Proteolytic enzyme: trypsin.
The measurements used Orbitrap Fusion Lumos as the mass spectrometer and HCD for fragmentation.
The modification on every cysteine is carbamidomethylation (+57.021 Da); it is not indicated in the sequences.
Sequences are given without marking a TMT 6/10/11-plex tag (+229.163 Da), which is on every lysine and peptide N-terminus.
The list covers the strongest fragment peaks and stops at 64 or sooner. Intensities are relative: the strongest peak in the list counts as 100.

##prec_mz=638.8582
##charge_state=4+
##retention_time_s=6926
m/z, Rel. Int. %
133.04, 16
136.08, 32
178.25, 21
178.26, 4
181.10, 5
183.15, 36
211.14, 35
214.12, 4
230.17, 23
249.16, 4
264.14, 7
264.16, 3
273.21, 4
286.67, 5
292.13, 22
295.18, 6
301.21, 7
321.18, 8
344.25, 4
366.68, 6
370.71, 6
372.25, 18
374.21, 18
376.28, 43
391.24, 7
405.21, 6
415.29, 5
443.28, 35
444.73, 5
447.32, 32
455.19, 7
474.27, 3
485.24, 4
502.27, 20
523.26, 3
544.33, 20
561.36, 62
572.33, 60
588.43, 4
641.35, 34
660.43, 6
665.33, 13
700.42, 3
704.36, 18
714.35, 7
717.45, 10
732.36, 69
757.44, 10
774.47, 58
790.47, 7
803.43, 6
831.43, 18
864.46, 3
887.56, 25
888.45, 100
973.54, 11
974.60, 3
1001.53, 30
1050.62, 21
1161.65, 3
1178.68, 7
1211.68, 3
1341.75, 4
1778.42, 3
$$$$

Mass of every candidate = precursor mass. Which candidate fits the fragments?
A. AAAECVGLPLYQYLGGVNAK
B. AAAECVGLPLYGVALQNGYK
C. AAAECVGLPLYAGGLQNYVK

Result: A, AAAECVGLPLYQYLGGVNAK. Matched b and y ions stand at 19 for A, 12 for B and 13 for C.

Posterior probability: 0.99
Fragment ions: 376.28 is y1; 447.32 is y2; 561.36 is y3; 660.43 is y4; 717.45 is y5; 774.47 is y6; 887.56 is y7; 1050.62 is y8; 1178.68 is y9; 1341.75 is y10; 301.21 is b1; 372.25 is b2; 443.28 is b3; 572.33 is b4; 732.36 is b5; 831.43 is b6; 888.45 is b7; 1001.53 is b8; 1211.68 is b10; 544.33 is y3-NH3; 700.42 is y5-NH3; 757.44 is y6-NH3; 1161.65 is y9-NH3; 714.35 is b5-H2O; 273.21 is a1; 344.25 is a2; 415.29 is a3; 704.36 is a5; 803.43 is a6; 973.54 is a8; 183.15 is int(LP-CO); 211.14 is int(LP); 214.12 is int(VN); 264.14 is int(YQ-CO); 292.13 is int(YQ); 374.21 is int(PLY); 405.21 is int(LYQ); 455.19 is int(YQY); 502.27 is int(PLYQ); 665.33 is int(PLYQY); 133.04 is Imm-C(cam); 136.08 is Imm-Y; 230.17 is cleaved tag